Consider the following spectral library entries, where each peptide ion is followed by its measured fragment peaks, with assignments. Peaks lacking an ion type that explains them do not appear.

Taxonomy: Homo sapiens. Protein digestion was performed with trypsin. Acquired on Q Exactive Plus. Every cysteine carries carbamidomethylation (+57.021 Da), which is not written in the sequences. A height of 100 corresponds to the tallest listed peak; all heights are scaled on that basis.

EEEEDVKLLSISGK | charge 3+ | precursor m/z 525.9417
129.102	92	y1-H2O
147.113	10	y1
187.107	8	y2-NH3
204.134	18	y2
231.097	12	a2
241.081	66	b2-H2O
291.166	100	y3
404.251	30	y4
472.810	12	y9^2+
491.279	78	y5
604.366	40	y6
614.192	10	b5-H2O
650.361	14	y12-H2O^2+
659.365	10	y12^2+
713.267	12	b6-H2O
717.447	61	y7
845.536	11	y8
Confidence: near certain